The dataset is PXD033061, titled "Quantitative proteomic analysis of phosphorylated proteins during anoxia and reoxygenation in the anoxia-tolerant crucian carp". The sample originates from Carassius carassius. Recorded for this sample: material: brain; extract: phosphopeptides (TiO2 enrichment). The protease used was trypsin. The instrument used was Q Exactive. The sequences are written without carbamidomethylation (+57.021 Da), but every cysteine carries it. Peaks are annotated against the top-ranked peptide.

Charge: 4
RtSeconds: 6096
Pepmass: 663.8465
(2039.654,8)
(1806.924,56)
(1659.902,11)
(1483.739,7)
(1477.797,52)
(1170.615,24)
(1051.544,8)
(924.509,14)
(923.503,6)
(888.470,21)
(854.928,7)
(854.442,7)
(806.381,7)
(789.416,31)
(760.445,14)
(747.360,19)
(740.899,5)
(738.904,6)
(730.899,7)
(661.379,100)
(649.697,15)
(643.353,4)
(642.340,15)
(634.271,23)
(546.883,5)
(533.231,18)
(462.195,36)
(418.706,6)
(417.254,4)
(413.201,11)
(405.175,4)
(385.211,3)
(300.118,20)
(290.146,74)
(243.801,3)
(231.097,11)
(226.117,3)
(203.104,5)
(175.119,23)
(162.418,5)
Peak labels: 290.15 = y2, 1806.92 = b16, 462.20 = y4, 789.42 = b7, 1170.62 = y11, 175.12 = y1, 634.27 = y6, 888.47 = b8, 747.36 = y7, 533.23 = y5, 642.34 = b6, 854.44 = b15^2, 405.18 = y3, 226.12 = int(PQ)
Sequences that fit:
- VGKDELFVLEQSHPQVVLTAGN(deam)DR, 0.99
Monoisotopic mass: 2651.3555 Da
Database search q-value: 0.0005
Stretches of unproven order: V1-L6, L9-H13, P14-Q15